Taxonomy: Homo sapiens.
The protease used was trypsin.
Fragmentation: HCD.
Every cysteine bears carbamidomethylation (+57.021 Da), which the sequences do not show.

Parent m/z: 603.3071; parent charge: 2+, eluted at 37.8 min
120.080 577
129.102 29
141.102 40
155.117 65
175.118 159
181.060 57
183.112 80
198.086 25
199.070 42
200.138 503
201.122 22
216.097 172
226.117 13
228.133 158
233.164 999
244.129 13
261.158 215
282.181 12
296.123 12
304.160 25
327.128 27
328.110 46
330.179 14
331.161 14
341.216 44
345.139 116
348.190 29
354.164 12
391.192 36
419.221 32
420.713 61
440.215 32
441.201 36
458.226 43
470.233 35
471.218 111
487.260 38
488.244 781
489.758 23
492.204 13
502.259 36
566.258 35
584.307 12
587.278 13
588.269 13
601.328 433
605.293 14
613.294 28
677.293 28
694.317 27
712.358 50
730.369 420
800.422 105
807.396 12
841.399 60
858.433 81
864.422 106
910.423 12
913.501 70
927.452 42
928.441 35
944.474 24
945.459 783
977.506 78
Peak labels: imm. F (120.08), y1 (175.12), int(IS-18) (183.11), int(SQ-18) (198.09), int(IS) (201.12), int(SQ) (216.10), a2 (233.16), b2 (261.16), y2 (304.16), int(SQE-18) (327.13), b3-18 (330.18), int(SQE) (345.14), b3 (348.19), y3 (391.19), y7-18^2 (420.71), int(ISQE) (458.23), y4-18 (470.23), y4-17 (471.22), y4 (488.24), y5-17 (584.31), b5-18 (587.28), b5-17 (588.27), y5 (601.33), b5 (605.29), y6-18 (712.36), y6 (730.37), y7-17 (841.40), y7 (858.43), y8-18 (927.45), y8-17 (928.44), y8 (945.46)
Peptide call: FISQELPSQ[+0.9840]R
Conf.: high, 99%
PTMs: deamidation on Q9
Monoisotopic mass: 1204.6088 Da
Explained intensity: 75%
Backbone bonds with an ion: 8 of 9
Protein match: Alpha/beta hydrolase domain-containing protein 17A (ABHD17A, Q96GS6)
Precursor neutral mass: 1204.600 Da
Stretches of unproven order: F1-I2